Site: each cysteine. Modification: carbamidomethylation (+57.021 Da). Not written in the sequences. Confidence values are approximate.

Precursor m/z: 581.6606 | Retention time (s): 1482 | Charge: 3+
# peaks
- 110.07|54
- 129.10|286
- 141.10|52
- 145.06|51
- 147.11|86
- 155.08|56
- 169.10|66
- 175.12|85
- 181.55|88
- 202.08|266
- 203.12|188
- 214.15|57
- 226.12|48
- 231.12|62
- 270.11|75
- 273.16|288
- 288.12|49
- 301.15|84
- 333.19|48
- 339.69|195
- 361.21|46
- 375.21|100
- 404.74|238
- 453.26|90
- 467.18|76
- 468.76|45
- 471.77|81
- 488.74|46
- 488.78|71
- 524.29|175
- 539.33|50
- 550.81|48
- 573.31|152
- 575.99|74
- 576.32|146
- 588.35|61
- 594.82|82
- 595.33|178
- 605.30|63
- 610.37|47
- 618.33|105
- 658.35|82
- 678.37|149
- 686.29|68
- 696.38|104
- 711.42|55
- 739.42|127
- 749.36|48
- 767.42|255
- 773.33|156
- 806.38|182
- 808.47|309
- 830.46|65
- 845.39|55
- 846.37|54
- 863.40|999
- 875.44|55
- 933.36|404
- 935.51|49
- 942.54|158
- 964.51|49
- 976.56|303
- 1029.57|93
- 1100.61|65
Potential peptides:
- RGAPAAATAPAPTAHK[Propionyl]AK [0.85]
Modified residues: propionylation on K16
Elemental formula: C76H127N25O22
Bonds covered: 10 of 17
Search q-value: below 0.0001
Source protein: Histone H1.10 (H1-10, Q92522)
Residues: 128-145
Species: Homo sapiens
Neutral mass: 1741.960 Da
Order taken from the database: R1-A5, P10-A11, H15-A17
Ion assignments:
y(1)+ 147.11
y(4)+ 539.33
y(5)+ 610.37
y(6)+ 711.42
y(7)+ 808.47
y(7)++ 404.74
y(9)+ 976.56
y(9)++ 488.78
b(5)+ 453.26
b(6)+ 524.29
b(7)+ 595.33
b(8)+ 696.38
b(9)+ 767.42
b(11)+ 935.51
y(1)-H2O+ 129.10
b(8)-H2O+ 678.37
b(8)-H2O++ 339.69
b(9)-H2O++ 375.21
a(9)+ 739.42
internal-GAP 226.12
imm(H) 110.07

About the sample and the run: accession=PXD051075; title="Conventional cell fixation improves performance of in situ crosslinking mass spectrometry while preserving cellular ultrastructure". Organisms in this study: Escherichia coli and Homo sapiens. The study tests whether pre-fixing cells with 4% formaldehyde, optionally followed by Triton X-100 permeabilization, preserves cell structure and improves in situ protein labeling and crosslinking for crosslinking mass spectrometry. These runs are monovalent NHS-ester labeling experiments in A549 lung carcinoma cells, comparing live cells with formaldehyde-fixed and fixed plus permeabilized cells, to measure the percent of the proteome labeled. Sample details: strain: A549; material: cells; treatment: 4% formaldehyde fixation; dose: 1 mM labeling reagent; time: 30 min labeling; medium: Ham's F-12K with 10% FBS. Enzyme used for proteolysis: trypsin. The instrument in this experiment was Orbitrap Eclipse; ions were fragmented by HCD.